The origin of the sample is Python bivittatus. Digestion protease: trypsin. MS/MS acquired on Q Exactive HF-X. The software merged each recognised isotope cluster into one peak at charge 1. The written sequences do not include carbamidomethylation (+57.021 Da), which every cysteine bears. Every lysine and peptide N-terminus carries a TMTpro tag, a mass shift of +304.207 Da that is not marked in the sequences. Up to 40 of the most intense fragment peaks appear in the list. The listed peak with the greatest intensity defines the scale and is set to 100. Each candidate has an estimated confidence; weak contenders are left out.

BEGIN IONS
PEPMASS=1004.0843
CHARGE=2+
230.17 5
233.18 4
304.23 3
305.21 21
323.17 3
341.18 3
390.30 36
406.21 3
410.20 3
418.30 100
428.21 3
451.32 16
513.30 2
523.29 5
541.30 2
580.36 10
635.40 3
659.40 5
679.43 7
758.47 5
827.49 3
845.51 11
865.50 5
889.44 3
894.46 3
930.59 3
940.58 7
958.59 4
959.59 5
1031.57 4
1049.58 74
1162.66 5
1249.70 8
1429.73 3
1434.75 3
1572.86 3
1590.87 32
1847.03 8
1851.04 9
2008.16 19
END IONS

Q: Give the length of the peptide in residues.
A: The peptide is 14 residues long.

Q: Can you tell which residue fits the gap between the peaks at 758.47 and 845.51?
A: A residue mass of 87.03, that of serine (S), matches the observed gap of 87.04.

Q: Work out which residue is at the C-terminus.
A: Lysine, symbol K.

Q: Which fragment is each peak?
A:
| m/z | ion |
|---|---|
| 418.30 | b(1) |
| 1049.58 | y(7) |
| 390.30 | a(1) |
| 305.21 | tag ion |
| 451.32 | y(1) |
| 845.51 | b(6) |
| 580.36 | y(2) |
| 1249.70 | y(9) |
| 940.58 | b(7)-H2O |
| 679.43 | y(3) |
| 865.50 | y(5) |
| 758.47 | b(5) |
| 1162.66 | y(8) |
| 659.40 | b(4) |
| 1031.57 | y(7)-H2O |
| 958.59 | b(7) |
| 428.21 | internal-PGSVS |
| 827.49 | b(6)-H2O |
| 341.18 | internal-PGSV |
| 930.59 | a(7) |
| 541.30 | internal-PGSVSI |

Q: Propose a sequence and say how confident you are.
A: IPGSVSIPSGEVEK
Conf.: 99%